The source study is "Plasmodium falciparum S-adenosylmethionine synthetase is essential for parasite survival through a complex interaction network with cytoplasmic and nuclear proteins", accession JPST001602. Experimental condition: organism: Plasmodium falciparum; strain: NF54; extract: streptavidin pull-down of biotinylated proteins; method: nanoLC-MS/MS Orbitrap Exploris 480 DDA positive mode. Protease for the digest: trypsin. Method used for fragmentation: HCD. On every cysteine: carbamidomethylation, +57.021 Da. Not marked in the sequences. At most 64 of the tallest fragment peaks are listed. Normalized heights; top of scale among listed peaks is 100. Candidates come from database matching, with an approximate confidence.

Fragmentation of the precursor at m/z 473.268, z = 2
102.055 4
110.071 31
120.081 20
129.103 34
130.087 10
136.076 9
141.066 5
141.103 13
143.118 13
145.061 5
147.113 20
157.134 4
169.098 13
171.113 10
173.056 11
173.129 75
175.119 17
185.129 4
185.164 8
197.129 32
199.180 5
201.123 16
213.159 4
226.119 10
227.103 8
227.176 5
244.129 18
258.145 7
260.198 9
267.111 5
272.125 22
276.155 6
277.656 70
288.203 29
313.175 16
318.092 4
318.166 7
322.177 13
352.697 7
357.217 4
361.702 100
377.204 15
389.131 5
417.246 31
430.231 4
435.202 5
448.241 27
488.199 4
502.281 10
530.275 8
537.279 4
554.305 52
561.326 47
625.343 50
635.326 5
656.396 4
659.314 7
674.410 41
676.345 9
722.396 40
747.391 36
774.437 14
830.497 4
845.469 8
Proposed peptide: N[Deamidated]GVIIATEK
Assignment confidence: near certain, 99%
Backbone bonds with an ion: 8 of 8; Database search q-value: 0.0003; Neutral mass: 944.521 Da
Ion assignments: immonium E (102.055), y1-H2O (129.103), y1-NH3 (130.087), a2 (145.061), y1 (147.113), b2 (173.056), a3 (244.129), y2-H2O (258.145), b3 (272.125), y2 (276.155), y3 (377.204), y4-H2O (430.231), y4 (448.241), y5 (561.326), y6-H2O (656.396), y6 (674.410), y8 (830.497)